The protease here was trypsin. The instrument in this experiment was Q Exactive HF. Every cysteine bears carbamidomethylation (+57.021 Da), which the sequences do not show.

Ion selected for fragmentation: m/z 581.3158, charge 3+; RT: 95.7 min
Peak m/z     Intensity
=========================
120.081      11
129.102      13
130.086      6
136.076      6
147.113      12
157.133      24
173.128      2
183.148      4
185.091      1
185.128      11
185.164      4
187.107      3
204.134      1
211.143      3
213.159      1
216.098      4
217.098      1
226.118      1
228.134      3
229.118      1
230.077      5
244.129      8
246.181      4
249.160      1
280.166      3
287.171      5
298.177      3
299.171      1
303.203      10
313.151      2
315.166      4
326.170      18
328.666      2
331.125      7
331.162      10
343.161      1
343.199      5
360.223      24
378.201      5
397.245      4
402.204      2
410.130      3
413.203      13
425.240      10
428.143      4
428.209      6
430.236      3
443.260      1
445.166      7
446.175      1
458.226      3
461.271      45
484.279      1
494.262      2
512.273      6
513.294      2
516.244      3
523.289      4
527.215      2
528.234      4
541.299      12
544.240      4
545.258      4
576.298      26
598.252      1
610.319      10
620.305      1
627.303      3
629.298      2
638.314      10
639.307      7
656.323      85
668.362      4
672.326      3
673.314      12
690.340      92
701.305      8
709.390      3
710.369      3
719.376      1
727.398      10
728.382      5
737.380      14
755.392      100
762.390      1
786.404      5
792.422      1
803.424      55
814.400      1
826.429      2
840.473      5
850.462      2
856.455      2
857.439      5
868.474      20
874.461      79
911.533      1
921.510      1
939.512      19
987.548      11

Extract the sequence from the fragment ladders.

The uncharged mass of the precursor at m/z 581.3158 (3+) is 1740.926 Da.

y fragments, read from the C-terminus, starting with one water and one proton (19.018):
y1 147.113: +128.095 = K
y2 246.181: +99.068 = V
y3 303.203: +57.022 = G
y4 360.223: +57.020 = G
y5 461.271: +101.048 = T
y6 576.298: +115.027 = D
y7 690.340: +114.042 = N
y8 803.424: +113.084 = L/I
y9 874.461: +71.037 = A
y10 987.548: +113.087 = L/I
The gap from the last y ion to the whole peptide (MH+) is 754.38, which corresponds to unidentified residues

b ladder (N-terminus first), start = proton (1.007):
b2 244.129: +243.122 = tentatively D + K, or R + S, order unknown
b3 331.162: +87.033 = S
b4 428.209: +97.047 = P
b5 541.299: +113.090 = L/I
b6 656.323: +115.024 = D
b7 755.392: +99.069 = V
b8 868.474: +113.082 = L/I
b9 939.512: +71.038 = A

Sequence with mass gaps: [243.122 Da]SPLDVLALNDTGGVK. Each L may be isoleucine.

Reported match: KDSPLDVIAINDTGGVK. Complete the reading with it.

KD weighs 243.122, for the gap of 243.122.
The whole peptide comes to 1740.926 Da, against 1740.926 measured.

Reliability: secure, 99%
Peak identities: b7 at 755.39; y7 at 690.34; b6 at 656.32; y9 at 874.46; y8 at 803.42; y5 at 461.27; y6 at 576.30; int IA-CO at 157.13; y4 at 360.22; b8 at 868.47; b9 at 939.51; int PLD at 326.17; b7-H2O at 737.38; int DSPL at 413.20; y1-H2O at 129.10; y7-NH3 at 673.31; y1 at 147.11; b5 at 541.30; y10 at 987.55; int IA at 185.13; a7 at 727.40; y3 at 303.20; b6-H2O at 638.31; int PLDV at 425.24; b3 at 331.16; b2 at 244.13; int NDT at 331.13; y1-NH3 at 130.09; b4 at 428.21; int ND at 230.08; y9-NH3 at 857.44; b7++ at 378.20; y8-NH3 at 786.40; y4-NH3 at 343.20; y2 at 246.18; int PL-CO at 183.15; int TGG at 216.10; int TGGV at 315.17; int VI-CO at 185.16; b5-H2O at 523.29; int PL at 211.14; int SPL at 298.18; int IN at 228.13; int SPL-H2O at 280.17; y7-H2O at 672.33; b6++ at 328.67; y9-H2O at 856.46; b8-H2O at 850.46; b3-H2O at 313.15; int AIN at 299.17; int SP at 185.09; b9-H2O at 921.51; b2-H2O at 226.12; int VI at 213.16; int LD at 229.12; y5-H2O at 443.26; int IND at 343.16